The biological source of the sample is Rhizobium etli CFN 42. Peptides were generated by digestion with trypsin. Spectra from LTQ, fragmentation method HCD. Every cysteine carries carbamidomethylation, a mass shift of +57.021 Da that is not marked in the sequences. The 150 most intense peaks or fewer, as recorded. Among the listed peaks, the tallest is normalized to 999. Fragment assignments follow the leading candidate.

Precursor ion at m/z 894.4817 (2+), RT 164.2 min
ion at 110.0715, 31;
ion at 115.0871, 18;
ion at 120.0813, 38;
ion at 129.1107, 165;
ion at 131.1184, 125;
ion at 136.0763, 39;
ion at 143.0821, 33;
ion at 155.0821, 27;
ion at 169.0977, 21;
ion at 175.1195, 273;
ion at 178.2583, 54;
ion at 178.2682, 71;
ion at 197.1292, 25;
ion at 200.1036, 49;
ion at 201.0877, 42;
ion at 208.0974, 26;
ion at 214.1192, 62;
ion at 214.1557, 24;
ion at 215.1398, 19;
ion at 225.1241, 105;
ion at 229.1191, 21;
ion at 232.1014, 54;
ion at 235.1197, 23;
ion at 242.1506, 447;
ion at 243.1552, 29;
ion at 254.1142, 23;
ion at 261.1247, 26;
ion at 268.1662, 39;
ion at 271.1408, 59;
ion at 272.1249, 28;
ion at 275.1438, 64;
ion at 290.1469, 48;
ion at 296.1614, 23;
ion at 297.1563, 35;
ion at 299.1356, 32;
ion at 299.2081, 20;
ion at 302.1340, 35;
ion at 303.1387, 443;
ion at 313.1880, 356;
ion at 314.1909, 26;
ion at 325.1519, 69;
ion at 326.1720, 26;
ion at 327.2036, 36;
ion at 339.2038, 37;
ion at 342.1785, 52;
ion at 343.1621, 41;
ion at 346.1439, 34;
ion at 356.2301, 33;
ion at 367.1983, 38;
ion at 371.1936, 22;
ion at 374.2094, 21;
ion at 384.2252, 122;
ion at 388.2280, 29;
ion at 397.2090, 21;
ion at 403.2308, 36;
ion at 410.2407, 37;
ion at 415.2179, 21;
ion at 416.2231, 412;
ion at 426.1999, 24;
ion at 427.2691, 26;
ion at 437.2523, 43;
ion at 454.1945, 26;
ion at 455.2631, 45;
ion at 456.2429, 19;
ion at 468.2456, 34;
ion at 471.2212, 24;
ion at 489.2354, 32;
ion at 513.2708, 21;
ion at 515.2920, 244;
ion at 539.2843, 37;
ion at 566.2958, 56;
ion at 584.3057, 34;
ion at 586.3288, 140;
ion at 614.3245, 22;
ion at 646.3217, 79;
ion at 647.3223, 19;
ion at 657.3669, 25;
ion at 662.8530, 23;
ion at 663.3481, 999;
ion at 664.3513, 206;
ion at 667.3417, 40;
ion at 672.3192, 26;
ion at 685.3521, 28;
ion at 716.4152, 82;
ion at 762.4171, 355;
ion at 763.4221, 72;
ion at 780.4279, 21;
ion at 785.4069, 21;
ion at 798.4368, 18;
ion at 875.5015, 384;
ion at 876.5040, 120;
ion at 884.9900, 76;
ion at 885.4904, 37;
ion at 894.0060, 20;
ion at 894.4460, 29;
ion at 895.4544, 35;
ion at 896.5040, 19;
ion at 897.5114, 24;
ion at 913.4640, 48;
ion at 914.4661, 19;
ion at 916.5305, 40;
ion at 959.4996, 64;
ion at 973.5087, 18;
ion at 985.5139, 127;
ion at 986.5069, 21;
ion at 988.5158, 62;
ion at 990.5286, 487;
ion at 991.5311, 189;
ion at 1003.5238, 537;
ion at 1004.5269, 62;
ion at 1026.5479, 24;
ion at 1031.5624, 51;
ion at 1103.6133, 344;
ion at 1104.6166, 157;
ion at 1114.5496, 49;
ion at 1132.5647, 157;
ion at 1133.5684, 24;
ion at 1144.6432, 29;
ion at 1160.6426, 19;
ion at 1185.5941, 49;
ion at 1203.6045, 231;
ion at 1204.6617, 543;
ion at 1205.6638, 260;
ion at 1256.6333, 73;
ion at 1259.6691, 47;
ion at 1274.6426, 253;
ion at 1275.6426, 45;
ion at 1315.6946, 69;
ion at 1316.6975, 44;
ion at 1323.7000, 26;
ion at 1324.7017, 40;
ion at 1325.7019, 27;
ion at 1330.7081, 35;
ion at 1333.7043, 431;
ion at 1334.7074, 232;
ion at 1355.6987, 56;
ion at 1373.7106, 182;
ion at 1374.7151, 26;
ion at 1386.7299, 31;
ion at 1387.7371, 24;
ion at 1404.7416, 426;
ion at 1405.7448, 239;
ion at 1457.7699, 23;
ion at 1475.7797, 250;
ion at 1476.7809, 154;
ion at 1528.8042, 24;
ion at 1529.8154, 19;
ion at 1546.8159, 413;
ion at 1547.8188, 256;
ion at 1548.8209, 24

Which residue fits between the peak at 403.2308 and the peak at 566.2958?
Taking the difference yields 163.0650, in agreement with tyrosine (Y), residue mass 163.0633.

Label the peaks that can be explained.
y1 +R = 175.12 | y2 +D = 290.15 | y3 +L = 403.23 | y4 +Y = 566.30 | y5 +P = 663.35 | y6 +V = 762.42 | y7 +L = 875.50 | y8 +D = 990.53 | y9 +L = 1103.61 | y10 +T = 1204.66 | y11 +E = 1333.70 | y12 +A = 1404.74 | y13 +A = 1475.78 | y14 +A = 1546.82 | b2 +LQ = 242.15 | b3 +A = 313.19 | b4 +A = 384.23 | b5 +A = 455.26 | b6 +E = 584.31 | b7 +T = 685.35 | b8 +L = 798.44 | b9 +D = 913.46 | b10 +L = 1026.55 | y5-NH3 = 646.32 | y8-NH3 = 973.51 | y11-H2O = 1315.69 | y12-H2O = 1386.73 | y13-H2O = 1457.77 | y14-H2O = 1528.80 | b2-NH3 = 225.12 | b3-NH3 = 296.16 | b4-NH3 = 367.20 | b5-H2O = 437.25 | b7-H2O = 667.34 | b8-H2O = 780.43 | a2 = 214.16 | a4 = 356.23 | a5 = 427.27 | int AA-CO = 115.09 | int AA = 143.08 | int VP = 197.13 | int QA = 200.10 | int AE = 201.09 | int AAA = 214.12 | int TL = 215.14 | int LD = 229.12 | int AAE-H2O = 254.11 | int PY = 261.12 | int QAA = 271.14 | int AAE = 272.12 | int AET = 302.13 | int QAAA = 342.18 | int AAAE = 343.16 | int PYL = 374.21 | int AETL = 415.22 | int PYLD = 489.24 | imm. Y = 136.08 | b2 M+1 = 243.16 | b3 M+1 = 314.19 | y5-NH3 M+1 = 647.32 | y5 M+1 = 664.35 | y6 M+1 = 763.42 | y7 M+1 = 876.50 | b9 M+1 = 914.47 | y8 M+1 = 991.53 | y9 M+1 = 1104.62 | y10 M+1 = 1205.66 | y11-H2O M+1 = 1316.70 | y11 M+1 = 1334.71 | y12-H2O M+1 = 1387.74 | y12 M+1 = 1405.74 | y13 M+1 = 1476.78 | y14-H2O M+1 = 1529.82 | y14 M+1 = 1547.82 | y14 M+2 = 1548.82

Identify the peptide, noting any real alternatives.
LQAAAETLDLVPYLDR
Probability: 99%

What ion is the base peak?
m/z 663.3481 corresponds to y5, i.e. the last 5 residues (PYLDR), charge 1+.